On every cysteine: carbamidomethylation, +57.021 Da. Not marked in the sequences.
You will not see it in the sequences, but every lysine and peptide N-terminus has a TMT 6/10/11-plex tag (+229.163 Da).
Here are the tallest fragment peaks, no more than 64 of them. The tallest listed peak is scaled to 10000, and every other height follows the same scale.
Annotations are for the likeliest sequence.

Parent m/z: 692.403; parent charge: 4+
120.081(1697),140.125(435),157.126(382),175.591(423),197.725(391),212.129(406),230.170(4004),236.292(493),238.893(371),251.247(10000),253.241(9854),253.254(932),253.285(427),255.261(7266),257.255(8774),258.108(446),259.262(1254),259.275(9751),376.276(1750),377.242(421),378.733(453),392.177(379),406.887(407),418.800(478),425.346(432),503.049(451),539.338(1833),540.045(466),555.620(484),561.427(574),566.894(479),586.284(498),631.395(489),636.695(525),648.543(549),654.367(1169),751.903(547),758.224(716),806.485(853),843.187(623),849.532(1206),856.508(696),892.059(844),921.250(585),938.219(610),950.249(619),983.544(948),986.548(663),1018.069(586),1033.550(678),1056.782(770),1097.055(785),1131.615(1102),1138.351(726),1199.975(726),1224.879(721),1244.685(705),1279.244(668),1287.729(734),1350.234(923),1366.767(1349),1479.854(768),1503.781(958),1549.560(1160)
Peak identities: immonium F (120.081), cleaved tag (230.170), y1 (376.276), b1 (377.242), y2 (539.338), y3 (654.367), b3 (849.532), y6 (1287.729), b7 (1366.767), b8 (1479.854)
Candidate: FKDIFQEIFEKDYK
How sure: 90%
Mods: only the fixed ones
Chemical formula: C121[13C]16H208N22[15N]4O33
Measured neutral mass: 2765.583 Da

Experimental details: The sample was taken from Mytilus galloprovincialis. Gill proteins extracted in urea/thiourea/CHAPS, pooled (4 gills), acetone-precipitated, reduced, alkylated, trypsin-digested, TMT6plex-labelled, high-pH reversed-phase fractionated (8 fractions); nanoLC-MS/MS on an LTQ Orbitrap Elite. Sample conditions: run type: fraction series; material: gills; mixed conditions: control, solvent control (acetone) and TDCPP 10 µg/L at 7 and 28 days; extract: high pH reversed-phase peptide fraction; fraction: fraction 8. The digestion used trypsin. The data come from LTQ Orbitrap Elite.